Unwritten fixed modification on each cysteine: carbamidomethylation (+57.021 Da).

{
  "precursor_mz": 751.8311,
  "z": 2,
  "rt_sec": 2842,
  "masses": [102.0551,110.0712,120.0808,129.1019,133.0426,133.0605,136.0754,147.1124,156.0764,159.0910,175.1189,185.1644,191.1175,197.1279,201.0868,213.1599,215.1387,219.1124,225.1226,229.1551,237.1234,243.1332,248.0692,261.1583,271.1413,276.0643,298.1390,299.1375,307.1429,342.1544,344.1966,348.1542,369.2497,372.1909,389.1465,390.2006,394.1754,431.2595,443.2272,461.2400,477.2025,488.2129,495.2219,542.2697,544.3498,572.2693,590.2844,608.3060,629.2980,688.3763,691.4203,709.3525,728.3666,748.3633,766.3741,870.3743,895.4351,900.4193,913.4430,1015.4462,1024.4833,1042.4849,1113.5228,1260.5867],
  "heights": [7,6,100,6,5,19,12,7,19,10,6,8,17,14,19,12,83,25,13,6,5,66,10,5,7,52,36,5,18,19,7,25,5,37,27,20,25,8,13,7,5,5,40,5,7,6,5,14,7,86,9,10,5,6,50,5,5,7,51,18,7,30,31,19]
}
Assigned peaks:
- 110.0712: H immonium
- 133.0426: C(cam) immonium
- 156.0764: y1
- 159.0910: W immonium
- 248.0692: a2
- 276.0643: b2
- 342.1544: y2
- 389.1465: b3
- 488.2129: b4
- 542.2697: y4
- 629.2980: y5
- 728.3666: y6
- 900.4193: y8
- 1015.4462: y9
Proposed peptide: DCLVDGDVSSLWH, very strong
Mods: only the fixed ones | Chemical formula: C64H95N17O23S | Monoisotopic mass: 1501.6507 Da | Precursor mass error: -2.1 ppm | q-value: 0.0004 | Residues whose order the peaks leave open: D1-C2, G6-D7, S10-L11

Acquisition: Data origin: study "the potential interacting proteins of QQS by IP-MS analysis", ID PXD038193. The sample was taken from Arabidopsis thaliana. The sample: material: anthers; time: flower stage 12-15; genotype: QQS overexpression (35S:QQS-GFP); extract: anti-GFP immunoprecipitation. Protein cleavage by trypsin. These are HCD spectra acquired on LTQ.